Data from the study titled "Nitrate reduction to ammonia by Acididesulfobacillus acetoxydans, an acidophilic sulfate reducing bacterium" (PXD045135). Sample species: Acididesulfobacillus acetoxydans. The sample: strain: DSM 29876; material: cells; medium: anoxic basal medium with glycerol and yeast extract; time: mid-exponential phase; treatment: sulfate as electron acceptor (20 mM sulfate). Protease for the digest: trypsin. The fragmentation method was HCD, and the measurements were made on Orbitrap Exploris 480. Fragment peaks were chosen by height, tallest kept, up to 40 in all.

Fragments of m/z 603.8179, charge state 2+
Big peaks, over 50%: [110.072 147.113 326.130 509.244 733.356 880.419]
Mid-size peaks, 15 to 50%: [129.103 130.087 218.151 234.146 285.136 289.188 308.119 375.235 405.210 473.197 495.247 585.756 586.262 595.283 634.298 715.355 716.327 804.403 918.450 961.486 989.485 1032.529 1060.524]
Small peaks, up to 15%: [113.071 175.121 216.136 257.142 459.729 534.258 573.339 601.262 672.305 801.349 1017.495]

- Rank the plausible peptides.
  ARYQDVANAAK, probability 99%

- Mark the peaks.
  129.103,y1-H2O
130.087,y1-NH3
147.113,y1
218.151,y2
289.188,y3
459.729,b8 2+
495.247,b9 2+
573.339,y6
634.298,b5
715.355,b6-H2O
804.403,b7
918.450,b8
961.486,y9-H2O
989.485,b9
1032.529,a10
1060.524,b10
Likely co-fragmented peptide: GMHFQAEGNSK, charge 2, m/z 603.27; its peaks: y2 234.146, b3 326.130, y4 405.210, b4 473.197, y5 534.258, b5 601.262, y7 733.356, y8 880.419